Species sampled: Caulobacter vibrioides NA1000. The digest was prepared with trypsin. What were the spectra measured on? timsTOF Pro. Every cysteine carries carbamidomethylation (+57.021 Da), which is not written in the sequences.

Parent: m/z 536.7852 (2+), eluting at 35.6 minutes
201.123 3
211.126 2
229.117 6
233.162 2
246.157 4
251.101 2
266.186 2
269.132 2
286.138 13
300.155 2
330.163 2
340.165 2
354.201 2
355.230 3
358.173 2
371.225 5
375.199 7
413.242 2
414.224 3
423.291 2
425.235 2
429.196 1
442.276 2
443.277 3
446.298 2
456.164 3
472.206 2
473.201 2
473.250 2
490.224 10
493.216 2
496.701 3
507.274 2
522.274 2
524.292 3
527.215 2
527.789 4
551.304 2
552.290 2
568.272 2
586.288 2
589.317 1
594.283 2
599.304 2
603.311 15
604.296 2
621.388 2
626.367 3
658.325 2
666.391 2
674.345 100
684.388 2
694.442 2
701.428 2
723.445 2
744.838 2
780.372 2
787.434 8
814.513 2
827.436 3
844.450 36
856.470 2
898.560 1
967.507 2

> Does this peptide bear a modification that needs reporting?
No, nothing to report.

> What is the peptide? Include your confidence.
DLGIALDEAR
Assignment confidence: very strong
Not ruled out: none in contention

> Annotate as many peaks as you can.
mz,ion
201.123,a(2)
229.117,b(2)
246.157,y(2)
286.138,b(3)
300.155,int(ALD)
358.173,y(3)-NH3
375.199,y(3)
429.196,int(ALDE)
473.201,y(4)-NH3
490.224,y(4)
586.288,y(5)-NH3
603.311,y(5)
674.345,y(6)
787.434,y(7)
844.450,y(8)

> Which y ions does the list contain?
y2, y3, y4, y5, y6, y7 and y8.